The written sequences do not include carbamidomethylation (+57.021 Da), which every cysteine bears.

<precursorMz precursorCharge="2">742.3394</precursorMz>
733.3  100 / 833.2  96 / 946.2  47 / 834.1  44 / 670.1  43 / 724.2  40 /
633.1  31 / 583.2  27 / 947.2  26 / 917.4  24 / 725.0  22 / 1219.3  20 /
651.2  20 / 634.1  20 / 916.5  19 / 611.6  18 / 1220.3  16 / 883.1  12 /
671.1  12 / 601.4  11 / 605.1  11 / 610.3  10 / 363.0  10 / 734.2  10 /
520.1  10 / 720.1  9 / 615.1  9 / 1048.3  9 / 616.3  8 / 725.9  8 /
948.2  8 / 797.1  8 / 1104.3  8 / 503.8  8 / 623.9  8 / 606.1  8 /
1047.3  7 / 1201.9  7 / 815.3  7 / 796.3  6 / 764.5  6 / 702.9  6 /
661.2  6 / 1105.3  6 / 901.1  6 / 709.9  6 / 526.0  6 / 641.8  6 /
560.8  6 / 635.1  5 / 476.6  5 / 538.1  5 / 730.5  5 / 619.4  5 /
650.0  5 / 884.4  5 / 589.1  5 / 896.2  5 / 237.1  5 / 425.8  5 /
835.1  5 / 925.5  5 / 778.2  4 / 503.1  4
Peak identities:
y3 363.0
b5-H2O 520.1
y4 526.0
b5 538.1
y5 583.2
y11^2 610.3
b6-H2O 633.1
b6 651.2
y6 670.1
y6+i 671.1
p-H2O^2 733.3
b7-H2O 796.3
y7 833.2
y7+i 834.1
b8-H2O 883.1
b8 901.1
y8 946.2
y8+i 947.2
y9 1047.3
y10 1104.3
y10+i 1105.3
y11 1219.3
y11+i 1220.3
Assignment: YTDGTIYSGYTSR - 99%
Modifications: none | Elemental formula: C65H94N16O24 | Calculated monoisotopic mass: 1482.6627 Da | Error: +1.1 ppm | Matched intensity: 60% | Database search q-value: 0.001 | Stretches of unproven order: Y1-T2, T11-R13

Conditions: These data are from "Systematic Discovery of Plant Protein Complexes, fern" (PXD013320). The biological source of the sample is Ceratopteris richardii. Sample conditions: run type: fraction series; material: frond extract; extract: native extract, size exclusion chromatography. Protease for the digest: trypsin. Source instrument: Orbitrap Fusion. Fragment tolerance: 0.5 m/z.